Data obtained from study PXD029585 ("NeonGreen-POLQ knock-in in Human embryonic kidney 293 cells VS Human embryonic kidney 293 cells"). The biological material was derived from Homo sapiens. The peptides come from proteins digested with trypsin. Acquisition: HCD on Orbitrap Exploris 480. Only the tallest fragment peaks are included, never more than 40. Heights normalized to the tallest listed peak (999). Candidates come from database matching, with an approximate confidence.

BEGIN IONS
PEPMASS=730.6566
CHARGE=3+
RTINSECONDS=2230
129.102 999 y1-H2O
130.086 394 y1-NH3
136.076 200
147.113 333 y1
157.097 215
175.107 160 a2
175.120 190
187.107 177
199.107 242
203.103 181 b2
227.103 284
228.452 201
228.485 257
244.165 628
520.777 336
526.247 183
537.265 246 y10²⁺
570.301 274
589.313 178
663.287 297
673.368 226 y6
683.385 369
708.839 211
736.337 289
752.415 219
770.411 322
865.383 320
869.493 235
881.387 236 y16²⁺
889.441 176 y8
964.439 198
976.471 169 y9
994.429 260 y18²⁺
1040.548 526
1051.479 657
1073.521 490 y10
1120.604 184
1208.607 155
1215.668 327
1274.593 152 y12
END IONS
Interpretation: TTPEADDWSNPSSEPRDASK - 90%
Formula: C90H136N26O38
Calculated monoisotopic mass: 2188.9509 Da
Intensity explained: 34%
Bonds covered: 8 of 19
Protein match: [Pyruvate dehydrogenase (acetyl-transferring)] kinase isozyme 3, mitochondrial (PDK3, Q15120)
Location: 382-401